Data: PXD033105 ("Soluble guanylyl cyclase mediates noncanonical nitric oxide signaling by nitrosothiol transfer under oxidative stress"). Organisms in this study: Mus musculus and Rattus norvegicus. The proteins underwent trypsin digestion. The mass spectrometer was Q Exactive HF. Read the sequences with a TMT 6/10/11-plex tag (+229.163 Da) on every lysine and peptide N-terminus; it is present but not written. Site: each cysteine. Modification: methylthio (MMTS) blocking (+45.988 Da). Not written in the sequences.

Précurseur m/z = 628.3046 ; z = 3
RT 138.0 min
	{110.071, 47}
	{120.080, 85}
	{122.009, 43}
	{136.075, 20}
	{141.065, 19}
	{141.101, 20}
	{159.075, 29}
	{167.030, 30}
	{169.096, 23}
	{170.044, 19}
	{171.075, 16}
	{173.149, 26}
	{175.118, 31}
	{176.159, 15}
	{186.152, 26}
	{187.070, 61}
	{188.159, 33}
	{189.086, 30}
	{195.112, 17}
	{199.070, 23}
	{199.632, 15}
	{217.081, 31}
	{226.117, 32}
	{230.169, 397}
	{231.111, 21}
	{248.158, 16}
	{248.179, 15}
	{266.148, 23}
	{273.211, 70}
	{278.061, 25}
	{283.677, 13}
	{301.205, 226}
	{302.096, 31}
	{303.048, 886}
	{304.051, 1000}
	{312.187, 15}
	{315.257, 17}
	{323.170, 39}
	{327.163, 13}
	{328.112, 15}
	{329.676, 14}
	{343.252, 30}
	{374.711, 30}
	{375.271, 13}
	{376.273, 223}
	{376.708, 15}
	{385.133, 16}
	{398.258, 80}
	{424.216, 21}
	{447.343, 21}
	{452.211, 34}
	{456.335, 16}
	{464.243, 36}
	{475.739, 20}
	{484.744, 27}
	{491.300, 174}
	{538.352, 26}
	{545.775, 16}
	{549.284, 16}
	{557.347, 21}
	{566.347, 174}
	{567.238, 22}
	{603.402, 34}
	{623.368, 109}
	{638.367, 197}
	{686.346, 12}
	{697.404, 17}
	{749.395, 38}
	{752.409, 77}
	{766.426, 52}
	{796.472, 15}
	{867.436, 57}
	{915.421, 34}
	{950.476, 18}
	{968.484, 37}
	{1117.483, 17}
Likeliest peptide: APPAGEDTCQFDK - almost certain
Monoisotopic mass: 1881.9007 Da
Bonds covered: 11 of 12
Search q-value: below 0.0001
Protein match: Tripartite motif-containing protein 72 (Trim72, A0JPQ4)
Residues: 318-330
Protein's organism: Rattus norvegicus
Neutral mass: 1881.892 Da
Stretches of unproven order: P3-A4
Fragment matches: 120.08 -> imm. F, 226.12 -> int(PAG), 230.17 -> whole tag, 266.15 -> int(PPA), 273.21 -> a1, 301.21 -> b1, 302.10 -> int(GED), 323.17 -> int(PPAG), 374.71 -> y4-H2O²⁺, 376.27 -> y1, 398.26 -> b2, 452.21 -> int(PPAGE), 491.30 -> y2, 538.35 -> a4, 566.35 -> b4, 567.24 -> int(PPAGED), 623.37 -> b5, 638.37 -> y3, 749.40 -> y4-NH3, 752.41 -> b6, 766.43 -> y4, 867.44 -> b7, 915.42 -> y5, 950.48 -> b8-H2O, 968.48 -> b8, 1117.48 -> b9